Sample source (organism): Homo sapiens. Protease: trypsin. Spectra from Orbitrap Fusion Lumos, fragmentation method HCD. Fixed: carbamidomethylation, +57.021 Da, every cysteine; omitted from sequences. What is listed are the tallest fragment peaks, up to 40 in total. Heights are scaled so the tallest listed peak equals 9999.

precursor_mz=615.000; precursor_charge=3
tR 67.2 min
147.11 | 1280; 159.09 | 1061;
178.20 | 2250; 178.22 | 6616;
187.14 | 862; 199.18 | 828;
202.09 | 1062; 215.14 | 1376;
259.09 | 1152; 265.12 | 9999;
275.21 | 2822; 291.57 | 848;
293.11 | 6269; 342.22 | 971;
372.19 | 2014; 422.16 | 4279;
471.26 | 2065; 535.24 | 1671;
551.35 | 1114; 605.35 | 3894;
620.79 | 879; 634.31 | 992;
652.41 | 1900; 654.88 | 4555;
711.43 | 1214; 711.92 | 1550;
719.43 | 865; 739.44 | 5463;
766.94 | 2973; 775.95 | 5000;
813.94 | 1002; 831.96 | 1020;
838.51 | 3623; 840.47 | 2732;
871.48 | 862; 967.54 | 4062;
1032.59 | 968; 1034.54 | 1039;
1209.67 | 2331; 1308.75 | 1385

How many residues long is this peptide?
It has 14 residues.

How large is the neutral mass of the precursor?
Result 1841.978 Da; calc: (m/z − 1.00728) × 3.

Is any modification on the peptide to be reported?
Yes. On the peptide: a diglycine remnant of ubiquitin on K6.

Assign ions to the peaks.
147.11 [y1 +K], 275.21 [y2 +K], 551.35 [y4 +YI], 652.41 [y5 +T], 739.44 [y6 +S], 838.51 [y7 +V], 967.54 [y8 +E], 1209.67 [y9 +K[GG]], 605.35 [y9²⁺], 1308.75 [y10 +V], 654.88 [y10²⁺], 711.43 [y11²⁺ +I], 775.95 [y12²⁺ +E], 840.47 [y13²⁺ +E], 293.11 [b2 +YE], 422.16 [b3 +E], 535.24 [b4 +I], 634.31 [b5 +V], 766.94 [y12-H2O²⁺], 831.96 [y13-NH3²⁺], 265.12 [a2], 259.09 [internal EE], 372.19 [internal K[GG]E], 471.26 [internal VK[GG]E]

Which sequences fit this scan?
YEEIVK[GG]EVSTYIKK [99%]

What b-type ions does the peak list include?
b2, b3, b4 and b5.

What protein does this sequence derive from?
Elongation factor 1-alpha 1 (EEF1A1, P68104), residues 167 to 180; the same sequence is also encoded elsewhere (other genes: 1).